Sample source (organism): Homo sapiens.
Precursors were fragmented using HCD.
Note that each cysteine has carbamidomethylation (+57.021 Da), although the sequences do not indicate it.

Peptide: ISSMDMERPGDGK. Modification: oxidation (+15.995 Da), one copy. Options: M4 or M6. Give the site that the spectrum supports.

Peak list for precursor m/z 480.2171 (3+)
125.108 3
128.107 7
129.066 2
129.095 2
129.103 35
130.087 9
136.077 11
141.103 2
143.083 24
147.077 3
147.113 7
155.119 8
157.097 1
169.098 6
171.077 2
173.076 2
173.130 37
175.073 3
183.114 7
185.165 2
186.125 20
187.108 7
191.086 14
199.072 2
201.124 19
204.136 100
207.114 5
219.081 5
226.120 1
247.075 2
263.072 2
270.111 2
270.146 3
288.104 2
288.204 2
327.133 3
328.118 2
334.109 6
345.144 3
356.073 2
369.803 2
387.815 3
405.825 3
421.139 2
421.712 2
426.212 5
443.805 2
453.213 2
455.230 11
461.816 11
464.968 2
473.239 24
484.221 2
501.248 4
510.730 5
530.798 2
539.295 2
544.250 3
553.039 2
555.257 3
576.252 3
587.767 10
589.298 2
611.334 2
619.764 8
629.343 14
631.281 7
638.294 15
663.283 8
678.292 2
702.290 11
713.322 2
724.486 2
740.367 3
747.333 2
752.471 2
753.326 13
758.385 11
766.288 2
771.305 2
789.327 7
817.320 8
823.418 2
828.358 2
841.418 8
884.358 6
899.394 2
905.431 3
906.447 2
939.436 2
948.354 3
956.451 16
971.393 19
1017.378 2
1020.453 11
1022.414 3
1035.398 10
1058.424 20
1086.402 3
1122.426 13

A fit to y9++ at 510.730, y8 at 905.431 and y9 at 1020.453 is obtained with M6 and not with M4. The site is M6, and the peptide is written ISSMDM(ox)ERPGDGK.

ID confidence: 99%
Explained peaks:
* 129.10 = y1-H2O
* 130.09 = y1-NH3
* 147.08 = SS-CO internal
* 147.11 = y1
* 173.13 = a2
* 175.07 = SS internal
* 183.11 = b2-H2O
* 186.13 = y2-H2O
* 187.11 = y2-NH3
* 191.09 = SM-CO internal
* 201.12 = b2
* 204.14 = y2
* 219.08 = SM internal
* 247.08 = MD internal
* 263.07 = DM(ox) internal
* 270.11 = PGD internal
* 270.15 = b3-H2O
* 327.13 = PGDG internal
* 334.11 = SMD internal
* 421.14 = SSMD internal
* 426.21 = RPGD internal
* 453.21 = y8++
* 455.23 = y5-H2O
* 473.24 = y5
* 510.73 = y9++
* 544.25 = y10-CH4SO++
* 576.25 = y10++
* 587.77 = y11-CH4SO++
* 611.33 = y6-H2O
* 619.76 = y11++
* 629.34 = y6
* 631.28 = y12-CH4SO++
* 663.28 = y12++
* 740.37 = y7-H2O
* 758.39 = y7
* 841.42 = y8-CH4SO
* 905.43 = y8
* 956.45 = y9-CH4SO
* 1020.45 = y9